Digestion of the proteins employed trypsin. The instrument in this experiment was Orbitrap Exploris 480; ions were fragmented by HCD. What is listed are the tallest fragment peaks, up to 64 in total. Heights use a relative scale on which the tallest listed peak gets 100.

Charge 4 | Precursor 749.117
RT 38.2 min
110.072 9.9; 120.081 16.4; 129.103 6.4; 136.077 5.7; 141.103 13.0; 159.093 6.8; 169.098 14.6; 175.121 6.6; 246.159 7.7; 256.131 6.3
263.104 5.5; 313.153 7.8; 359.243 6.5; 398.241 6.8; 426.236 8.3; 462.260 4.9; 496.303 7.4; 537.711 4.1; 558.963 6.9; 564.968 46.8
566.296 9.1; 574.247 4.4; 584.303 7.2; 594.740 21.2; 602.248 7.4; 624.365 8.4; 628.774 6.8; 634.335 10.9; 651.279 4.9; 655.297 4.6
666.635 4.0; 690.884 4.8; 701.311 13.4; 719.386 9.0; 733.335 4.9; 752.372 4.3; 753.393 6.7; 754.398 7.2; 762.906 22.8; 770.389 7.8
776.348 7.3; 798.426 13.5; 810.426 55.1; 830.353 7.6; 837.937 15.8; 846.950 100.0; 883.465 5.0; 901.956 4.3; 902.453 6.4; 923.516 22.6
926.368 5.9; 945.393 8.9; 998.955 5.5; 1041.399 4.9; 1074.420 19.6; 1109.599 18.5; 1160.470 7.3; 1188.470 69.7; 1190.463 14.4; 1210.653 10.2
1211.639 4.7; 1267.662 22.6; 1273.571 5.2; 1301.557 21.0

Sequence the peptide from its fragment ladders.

Neutral precursor mass: 2992.439 Da, from m/z 749.117 at charge 4+.

In the y series, reading runs from the C-terminus and begins at water plus a proton (19.018):
y1 175.121: +156.103 = R
y2 246.159: +71.038 = A
y3 359.243: +113.084 = L/I
y4 496.303: +137.060 = H
y5 624.365: +128.062 = Q
y6 753.393: +129.028 = E
y7 810.426: +57.033 = G
y8 923.516: +113.090 = L/I
y9 1109.599: +186.083 = W
y10 1210.653: +101.054 = T
y11 1267.662: +57.009 = G
MH+ exceeds the last y ion by 1725.78, corresponding to an unread stretch

b ions in order from the N-terminus, measured from a proton (1.007):
b2 263.104: +262.097 = maybe D + F, or M + M; order not shown
b ion 602.248: +339.144 = an unread stretch
b ion 701.311: +99.063 = V
b ion 830.353: +129.042 = E
b ion 945.393: +115.040 = D
b ion 1074.420: +129.027 = E
b ion 1188.470: +114.050 = N
b ion 1301.557: +113.087 = L/I

b 1301.557 plus y 1267.662 differs from the neutral mass plus two protons by 425.23 = an unread stretch

These singly charged ions give only part of the sequence: {262.097}{339.144}VEDENL{425.23}GTWLGEQHLAR. Read L as L or I.

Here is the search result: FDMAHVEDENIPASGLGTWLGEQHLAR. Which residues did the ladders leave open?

- FD: calculated 262.095, observed 262.097
- MAH: calculated 339.137, observed 339.144
- PASGL: calculated 425.227, observed 425.23
Total: 2992.414 Da calculated, 2992.439 Da from the precursor.

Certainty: 0.99
What each peak is: 846.950 y16++ | 1188.470 b10 | 810.426 y7 | 564.968 y16+++ | 762.906 y14++ | 923.516 y8 | 1267.662 y11 | 594.740 b10++ | 1301.557 b11 | 1074.420 b9 | 1109.599 y9 | 120.081 imm. F | 837.937 y16-H2O++ | 169.098 int. PA | 798.426 y15++ | 701.311 b6 | 141.103 int. PA-CO | 634.335 y11++ | 1210.653 y10 | 110.072 imm. H | 719.386 y13++ | 945.393 b8 | 624.365 y5 | 426.236 int. PASGL | 313.153 int. PASG | 246.159 y2 | 830.353 b7 | 496.303 y4 | 602.248 b5 | 1160.470 a10 | 754.398 y14-NH3++ | 159.093 imm. W | 753.393 y6 | 175.121 y1 | 359.243 y3 | 256.131 int. PAS | 263.104 b2 | 462.260 y8++ | 651.279 b11++ | 690.884 y12++ | 574.247 a5 | 537.711 b9++